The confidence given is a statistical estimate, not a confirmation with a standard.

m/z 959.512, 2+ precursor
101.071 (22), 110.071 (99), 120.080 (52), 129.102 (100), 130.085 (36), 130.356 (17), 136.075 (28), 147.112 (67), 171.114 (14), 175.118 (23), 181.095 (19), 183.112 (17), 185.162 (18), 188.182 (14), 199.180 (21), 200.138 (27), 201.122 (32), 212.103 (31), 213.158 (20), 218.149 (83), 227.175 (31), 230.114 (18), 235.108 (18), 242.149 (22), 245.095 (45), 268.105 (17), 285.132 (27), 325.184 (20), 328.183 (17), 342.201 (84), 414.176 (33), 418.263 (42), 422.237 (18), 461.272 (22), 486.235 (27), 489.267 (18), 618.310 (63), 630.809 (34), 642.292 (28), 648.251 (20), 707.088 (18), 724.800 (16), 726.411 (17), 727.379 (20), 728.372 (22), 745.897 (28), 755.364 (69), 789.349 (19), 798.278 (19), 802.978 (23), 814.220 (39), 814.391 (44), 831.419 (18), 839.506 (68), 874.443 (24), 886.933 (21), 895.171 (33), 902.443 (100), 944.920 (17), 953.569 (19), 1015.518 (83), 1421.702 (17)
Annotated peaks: -
Call: not identified

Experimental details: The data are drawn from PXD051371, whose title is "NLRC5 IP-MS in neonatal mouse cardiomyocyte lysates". Source organism: Mus musculus. Neonatal mouse cardiomyocyte lysates were immunoprecipitated with an anti-NLRC5 antibody or control IgG to identify NLRC5-interacting proteins. Runs appear to come from two cell conditions, likely a negative control and NLRC5 overexpression. Digestion enzyme: trypsin. MS instrument: Q Exactive HF | fragmentation: HCD.